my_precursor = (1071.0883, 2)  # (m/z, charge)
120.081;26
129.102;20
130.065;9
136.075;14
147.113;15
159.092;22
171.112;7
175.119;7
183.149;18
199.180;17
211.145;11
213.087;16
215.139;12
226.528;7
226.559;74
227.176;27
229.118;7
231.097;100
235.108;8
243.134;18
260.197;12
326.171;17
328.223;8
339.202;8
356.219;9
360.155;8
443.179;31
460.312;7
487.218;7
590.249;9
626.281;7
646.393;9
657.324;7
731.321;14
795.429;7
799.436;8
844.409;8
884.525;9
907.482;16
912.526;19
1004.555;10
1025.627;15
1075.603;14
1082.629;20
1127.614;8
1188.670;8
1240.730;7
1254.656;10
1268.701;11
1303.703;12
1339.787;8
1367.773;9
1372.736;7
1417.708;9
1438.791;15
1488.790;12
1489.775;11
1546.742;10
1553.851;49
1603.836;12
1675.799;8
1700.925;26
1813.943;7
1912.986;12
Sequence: ILTPLDGQDLANMLWTVLK
ID confidence: confident, 99%
Alternatives: none
Formula: C98H161N23O28S; Error: +0.9 ppm; Source protein: 1-deoxy-D-xylulose-5-phosphate synthase (dxs, H9U9M2); Position in protein: 443-461; Species: Fervidobacterium pennivorans
Assigned peaks: {"129.102": "y1-H2O", "147.113": "y1", "159.092": "imm(W)", "199.180": "a2", "227.176": "b2", "260.197": "y2", "326.171": "internal PLD", "328.223": "b3", "460.312": "y4", "626.281": "internal PLDGQD", "646.393": "y5", "907.482": "y16++", "1004.555": "y8", "1075.603": "y9", "1188.670": "y10", "1303.703": "y11", "1488.790": "y13", "1603.836": "y14", "1813.943": "y16"}

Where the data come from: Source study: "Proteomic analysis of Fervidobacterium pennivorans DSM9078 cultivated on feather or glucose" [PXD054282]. This sample is of Fervidobacterium pennivorans DSM 9078 origin. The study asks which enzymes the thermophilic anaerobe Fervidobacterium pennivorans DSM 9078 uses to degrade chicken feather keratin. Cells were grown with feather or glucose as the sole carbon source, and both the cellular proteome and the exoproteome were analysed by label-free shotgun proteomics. Sample conditions: strain: DSM 9078; genome: CP003260. Digestion of the proteins employed trypsin. Tandem mass spectra were obtained on Orbitrap Exploris 480.